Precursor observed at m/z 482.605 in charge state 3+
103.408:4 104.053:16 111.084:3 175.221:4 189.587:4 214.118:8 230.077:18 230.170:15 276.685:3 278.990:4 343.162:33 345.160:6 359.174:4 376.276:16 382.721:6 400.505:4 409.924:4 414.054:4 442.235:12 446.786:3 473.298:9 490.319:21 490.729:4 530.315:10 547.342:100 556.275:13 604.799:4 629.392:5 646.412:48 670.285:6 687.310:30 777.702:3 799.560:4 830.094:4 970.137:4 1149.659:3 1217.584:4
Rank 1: NDIVNMLVGNK[+229.1629] (0.99)
Elemental formula: C59[13C]4H109N16[15N]O19S
Monoisotopic mass: 1444.7911 Da
Share of listed intensity explained: 83%
Bonds covered: 9 of 10
Residues whose order the peaks leave open: N1-D2
Peak annotations: 547.34 y3, 646.41 y4, 343.16 b3, 687.31 b6, 490.32 y2, 230.08 b2, 104.05 imm. M, 376.28 y1, 230.17 tag ion, 556.28 b5, 442.24 b4, 530.32 y3-NH3, 473.30 y2-NH3, 214.12 int. VN, 345.16 int. VNM, 670.29 b6-NH3, 629.39 y4-NH3, 359.17 int. NML

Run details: The sample derives from Mus musculus. The sample: material: brain myelin; mixed conditions: wild type and FA2H knockout at 6, 13 and 17 months. Protease: trypsin. MS/MS acquired on LTQ Orbitrap Velos. Where isotope peaks gave a fragment's charge, it was converted to its singly charged m/z.